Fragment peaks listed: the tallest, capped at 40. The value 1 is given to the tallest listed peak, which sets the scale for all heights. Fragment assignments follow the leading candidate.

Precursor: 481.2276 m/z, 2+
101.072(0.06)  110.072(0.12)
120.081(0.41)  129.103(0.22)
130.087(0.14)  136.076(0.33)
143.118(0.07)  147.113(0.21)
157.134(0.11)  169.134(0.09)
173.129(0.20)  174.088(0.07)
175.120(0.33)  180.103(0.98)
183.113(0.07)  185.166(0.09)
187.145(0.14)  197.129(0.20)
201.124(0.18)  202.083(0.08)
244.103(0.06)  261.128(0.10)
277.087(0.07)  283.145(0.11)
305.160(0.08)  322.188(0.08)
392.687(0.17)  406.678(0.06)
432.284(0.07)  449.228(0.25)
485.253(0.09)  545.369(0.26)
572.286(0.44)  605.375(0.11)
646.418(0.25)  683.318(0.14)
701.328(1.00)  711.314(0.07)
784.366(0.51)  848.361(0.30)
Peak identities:
mz,ion
701.328,y5
784.366,y6-CH4SO
572.286,y4
120.081,imm(F)
136.076,imm(Y)
175.120,y1
848.361,y6
449.228,p-CH4SO++
197.129,b2-CH4SO
683.318,y5-H2O
261.128,b2
485.253,y3
322.188,y2
305.160,y2-NH3
Match: IM(ox)ESYFR (99%)
Modified residues: oxidation on M2 | Explained intensity: 51% | Protein's organism: Homo sapiens | Precursor neutral mass: 960.441 Da

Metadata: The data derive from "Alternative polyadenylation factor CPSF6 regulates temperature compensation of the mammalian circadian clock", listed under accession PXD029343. Derived from Homo sapiens. Sample details: strain: U-2 OS; material: cells. The peptides come from proteins digested with trypsin. Fragmentation: HCD; instrument: Q Exactive HF.